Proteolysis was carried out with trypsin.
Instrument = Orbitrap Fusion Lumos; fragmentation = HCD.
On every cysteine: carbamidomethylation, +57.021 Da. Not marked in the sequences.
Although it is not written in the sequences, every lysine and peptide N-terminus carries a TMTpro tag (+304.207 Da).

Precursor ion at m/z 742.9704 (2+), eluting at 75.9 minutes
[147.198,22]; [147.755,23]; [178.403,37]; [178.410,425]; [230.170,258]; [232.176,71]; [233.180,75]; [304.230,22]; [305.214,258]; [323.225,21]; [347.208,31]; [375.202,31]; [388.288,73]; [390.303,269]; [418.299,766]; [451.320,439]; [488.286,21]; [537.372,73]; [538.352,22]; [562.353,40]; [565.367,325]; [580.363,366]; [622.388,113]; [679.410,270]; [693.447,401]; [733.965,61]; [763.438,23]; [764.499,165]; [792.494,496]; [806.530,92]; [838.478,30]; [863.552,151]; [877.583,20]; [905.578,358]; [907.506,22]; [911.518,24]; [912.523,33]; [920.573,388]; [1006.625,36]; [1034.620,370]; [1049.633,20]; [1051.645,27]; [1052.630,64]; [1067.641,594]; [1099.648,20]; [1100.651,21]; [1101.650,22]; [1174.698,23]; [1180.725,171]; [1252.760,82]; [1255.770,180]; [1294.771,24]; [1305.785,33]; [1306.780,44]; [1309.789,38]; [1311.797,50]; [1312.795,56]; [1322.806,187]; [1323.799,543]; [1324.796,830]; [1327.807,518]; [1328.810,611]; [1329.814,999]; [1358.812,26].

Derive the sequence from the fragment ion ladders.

Precursor m/z 742.9704, charge 2+, neutral mass 1483.926 Da.

y ions, from the C-terminus, starting at water plus a proton (19.018):
y1 451.320: +432.302 = K(+304.21)
y2 580.363: +129.043 = E
y3 693.447: +113.084 = L/I
y4 806.530: +113.083 = L/I
y5 863.552: +57.022 = G
y6 920.573: +57.021 = G
y7 1067.641: +147.068 = F
Gap between the last y ion and the whole peptide (MH+): 417.29 = L/I with the terminal +304.21

b ions, from the N-terminus, starting at a proton (1.007):
b1 418.299: +417.292 = L/I with the terminal +304.21
b2 565.367: +147.068 = F
b3 622.388: +57.021 = G
b4 679.410: +57.022 = G
b5 792.494: +113.084 = L/I
b6 905.578: +113.084 = L/I
b7 1034.620: +129.042 = E
From the last b ion to the whole peptide (MH+, less water): 432.30 = K(+304.21)

The matched sequence, LFGGIIEK, has a theoretical mass of 1483.926 Da. Telling L from I takes more than these masses.

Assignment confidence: firm, 99%
Fragment assignments: 305.21 whole tag, 375.20 int FGGI, 390.30 a1, 418.30 b1, 451.32 y1, 537.37 a2, 562.35 y2-H2O, 565.37 b2, 580.36 y2, 622.39 b3, 679.41 b4, 693.45 y3, 733.97 precursor-H2O++, 764.50 a5, 792.49 b5, 806.53 y4, 863.55 y5, 877.58 a6, 905.58 b6, 920.57 y6, 1006.63 a7, 1034.62 b7, 1049.63 y7-H2O, 1067.64 y7